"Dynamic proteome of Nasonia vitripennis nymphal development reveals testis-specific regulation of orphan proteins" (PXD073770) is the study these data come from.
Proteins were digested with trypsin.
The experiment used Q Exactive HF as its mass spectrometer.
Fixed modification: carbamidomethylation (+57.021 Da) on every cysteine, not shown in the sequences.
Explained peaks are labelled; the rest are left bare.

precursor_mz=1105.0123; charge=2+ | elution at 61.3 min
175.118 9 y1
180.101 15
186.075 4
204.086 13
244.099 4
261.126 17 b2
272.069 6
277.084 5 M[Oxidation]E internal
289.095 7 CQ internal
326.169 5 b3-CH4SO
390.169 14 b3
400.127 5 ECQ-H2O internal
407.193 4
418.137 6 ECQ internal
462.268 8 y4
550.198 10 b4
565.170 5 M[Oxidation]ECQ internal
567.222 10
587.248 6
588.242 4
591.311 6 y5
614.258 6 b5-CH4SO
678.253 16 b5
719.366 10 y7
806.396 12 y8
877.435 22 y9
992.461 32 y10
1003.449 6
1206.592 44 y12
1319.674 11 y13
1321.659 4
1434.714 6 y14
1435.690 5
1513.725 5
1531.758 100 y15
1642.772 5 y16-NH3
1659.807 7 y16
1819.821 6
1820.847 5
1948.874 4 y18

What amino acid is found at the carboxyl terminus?
Arginine [R].

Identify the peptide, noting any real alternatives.
LM[Oxidation]ECQPDITIDASGAESSIR
Posterior probability: 99%

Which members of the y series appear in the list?
y1, y4, y5, y7, y8, y9, y10, y12, y13, y14, y15, y16 and y18.

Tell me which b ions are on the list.
b2, b3, b4 and b5.

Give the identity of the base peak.
That peak, m/z 1531.758, is y15: the last 15 residues (PDITIDASGAESSIR), charge 1+.

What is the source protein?
Sorbitol dehydrogenase (A0A7M7Q3E8), residues 236 to 255; it is shared, with other genes numbering 2.